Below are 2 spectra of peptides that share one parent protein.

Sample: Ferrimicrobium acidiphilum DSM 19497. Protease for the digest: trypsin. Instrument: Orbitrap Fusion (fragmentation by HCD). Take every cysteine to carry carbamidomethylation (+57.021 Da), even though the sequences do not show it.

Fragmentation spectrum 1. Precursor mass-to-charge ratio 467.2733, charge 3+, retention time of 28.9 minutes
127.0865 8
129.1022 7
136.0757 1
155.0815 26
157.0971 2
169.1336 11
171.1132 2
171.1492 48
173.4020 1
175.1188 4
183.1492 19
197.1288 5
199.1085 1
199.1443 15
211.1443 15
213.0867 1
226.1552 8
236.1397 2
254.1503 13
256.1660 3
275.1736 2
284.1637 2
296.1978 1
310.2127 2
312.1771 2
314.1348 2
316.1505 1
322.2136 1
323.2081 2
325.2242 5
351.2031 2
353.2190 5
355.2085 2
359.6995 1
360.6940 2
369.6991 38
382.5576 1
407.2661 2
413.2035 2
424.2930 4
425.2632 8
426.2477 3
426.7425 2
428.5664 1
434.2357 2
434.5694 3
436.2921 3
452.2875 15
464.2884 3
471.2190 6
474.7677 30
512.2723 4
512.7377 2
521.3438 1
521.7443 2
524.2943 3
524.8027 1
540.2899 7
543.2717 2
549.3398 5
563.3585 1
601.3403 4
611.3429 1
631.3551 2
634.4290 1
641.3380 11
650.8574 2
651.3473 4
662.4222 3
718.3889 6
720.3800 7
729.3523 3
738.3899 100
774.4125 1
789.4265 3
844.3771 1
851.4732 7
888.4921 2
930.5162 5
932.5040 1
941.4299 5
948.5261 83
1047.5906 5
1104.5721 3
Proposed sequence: VVGPVPLPTDIHR, 99%
Annotated peaks: 175.1188: y1, 312.1771: y2, 425.2632: y3, 540.2899: y4, 641.3380: y5, 738.3899: y6, 369.6991: y6(2+), 851.4732: y7, 948.5261: y8, 474.7677: y8(2+), 1047.5906: y9, 601.3403: y11(2+), 199.1443: b2, 256.1660: b3, 353.2190: b4, 452.2875: b5, 549.3398: b6, 662.4222: b7, 720.3800: y6-18, 360.6940: y6-18(2+), 930.5162: y8-18, 171.1492: a2, 325.2242: a4, 424.2930: a5, 521.3438: a6, 634.4290: a7, 127.0865: GP-28 internal, 129.1022: VG-28 internal, 155.0815: GP internal, 157.0971: VG internal, 171.1132: PT-28 internal, 183.1492: PL-28 internal, 199.1085: PT internal, 211.1443: PL internal, 254.1503: VGP internal, 310.2127: VPL internal, 314.1348: PTD internal, 351.2031: GPVP internal, 407.2661: PVPL internal
Probable co-eluting peptide: VPVSEVASYLHAK (3+, m/z 467.26): 197.1288: b2, 296.1978: b3, 355.2085: y3, 512.2723: b5, 611.3429: b6, 631.3551: y5, 718.3889: y6, 789.4265: y7, 888.4921: y8, 1104.5721: y10

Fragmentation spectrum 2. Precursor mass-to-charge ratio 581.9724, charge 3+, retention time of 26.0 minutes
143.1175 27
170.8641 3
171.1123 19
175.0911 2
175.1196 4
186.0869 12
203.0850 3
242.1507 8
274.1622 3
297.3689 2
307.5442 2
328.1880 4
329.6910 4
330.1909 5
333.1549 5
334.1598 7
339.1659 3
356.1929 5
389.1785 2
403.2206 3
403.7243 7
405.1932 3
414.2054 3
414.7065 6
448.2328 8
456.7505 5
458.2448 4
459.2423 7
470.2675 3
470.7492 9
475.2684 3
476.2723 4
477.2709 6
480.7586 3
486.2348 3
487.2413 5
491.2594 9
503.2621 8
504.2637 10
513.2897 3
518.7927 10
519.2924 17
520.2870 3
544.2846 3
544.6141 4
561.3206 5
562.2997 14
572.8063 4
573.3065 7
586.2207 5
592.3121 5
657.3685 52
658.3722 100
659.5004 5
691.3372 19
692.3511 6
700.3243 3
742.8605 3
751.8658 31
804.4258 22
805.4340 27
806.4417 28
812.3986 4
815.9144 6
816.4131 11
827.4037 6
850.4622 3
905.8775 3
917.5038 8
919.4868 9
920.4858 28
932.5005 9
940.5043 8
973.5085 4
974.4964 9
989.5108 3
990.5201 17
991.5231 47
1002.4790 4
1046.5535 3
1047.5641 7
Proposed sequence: IKGFDHEILEASTQR, 99%
Annotated peaks: 175.1196: y1, 491.2594: y4, 562.2997: y5, 691.3372: y6, 804.4258: y7, 917.5038: y8, 1046.5535: y9, 592.3121: y10(2+), 751.8658: y13(2+), 815.9144: y14(2+), 827.4037: b7, 414.2054: b7(2+), 940.5043: b8, 470.7492: b8(2+), 742.8605: y13-18(2+), 544.2846: b5-17, 816.4131: y14(2+)+i

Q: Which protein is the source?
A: Small ribosomal subunit protein uS10 (rpsJ, A0A0D8FX42).

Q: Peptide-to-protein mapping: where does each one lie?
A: IKGFDHEILEASTQR (11-25), VVGPVPLPTDIHR (37-49).

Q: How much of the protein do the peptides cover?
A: The peptides cover 28 of the 106 residues, i.e. 26%.